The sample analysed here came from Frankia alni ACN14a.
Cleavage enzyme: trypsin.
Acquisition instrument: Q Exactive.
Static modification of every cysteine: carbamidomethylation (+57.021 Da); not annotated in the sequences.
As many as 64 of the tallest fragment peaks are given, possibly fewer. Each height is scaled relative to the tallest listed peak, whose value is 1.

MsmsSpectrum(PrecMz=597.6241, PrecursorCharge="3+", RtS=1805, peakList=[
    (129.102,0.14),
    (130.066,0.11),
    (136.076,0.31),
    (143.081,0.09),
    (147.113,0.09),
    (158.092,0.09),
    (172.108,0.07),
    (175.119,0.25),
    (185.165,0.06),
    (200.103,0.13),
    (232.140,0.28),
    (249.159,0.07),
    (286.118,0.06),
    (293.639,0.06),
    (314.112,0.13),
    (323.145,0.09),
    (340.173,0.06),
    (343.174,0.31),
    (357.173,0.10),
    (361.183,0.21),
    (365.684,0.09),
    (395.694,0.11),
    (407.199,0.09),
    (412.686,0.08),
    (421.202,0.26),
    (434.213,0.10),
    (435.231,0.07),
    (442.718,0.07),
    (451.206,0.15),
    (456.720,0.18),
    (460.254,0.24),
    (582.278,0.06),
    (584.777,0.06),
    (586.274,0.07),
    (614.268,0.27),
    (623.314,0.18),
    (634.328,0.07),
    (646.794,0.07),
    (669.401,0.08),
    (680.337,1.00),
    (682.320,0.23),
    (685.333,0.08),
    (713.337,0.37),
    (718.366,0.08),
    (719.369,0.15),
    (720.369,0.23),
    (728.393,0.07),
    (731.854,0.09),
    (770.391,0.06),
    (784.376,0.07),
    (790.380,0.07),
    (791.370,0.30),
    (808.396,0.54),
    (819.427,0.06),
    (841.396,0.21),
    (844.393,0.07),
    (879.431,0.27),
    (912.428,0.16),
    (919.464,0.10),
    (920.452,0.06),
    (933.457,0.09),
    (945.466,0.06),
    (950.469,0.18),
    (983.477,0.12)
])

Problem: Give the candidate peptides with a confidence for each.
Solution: AGGHQYVQAAQGYVEGR - 99%

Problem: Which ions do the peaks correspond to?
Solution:
Imm-Y: 136.076
int. AA: 143.081
a3: 158.092
int. QA-CO: 172.108
y1: 175.119
int. QA: 200.103
y2: 232.140
b4: 323.145
y3-H2O: 343.174
b7(2+): 357.173
y3: 361.183
y7-H2O(2+): 395.694
b8-NH3(2+): 412.686
b8(2+): 421.202
b5: 451.206
b9(2+): 456.720
y4: 460.254
b12(2+): 584.777
a6: 586.274
b6: 614.268
y5: 623.314
y6: 680.337
b7: 713.337
y7-H2O: 790.380
y7-NH3: 791.370
y7: 808.396
b8: 841.396
y8: 879.431
b9: 912.428
y9: 950.469
b10: 983.477

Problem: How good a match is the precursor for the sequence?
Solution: The deviation from the calculated m/z of 597.6238 is +0.5 ppm.

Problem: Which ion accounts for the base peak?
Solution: m/z 680.337, ion y6, the last 6 residues (GYVEGR), charge 1+.

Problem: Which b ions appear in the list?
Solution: b4, b5, b6, b7, b8, b9, b10 and b12.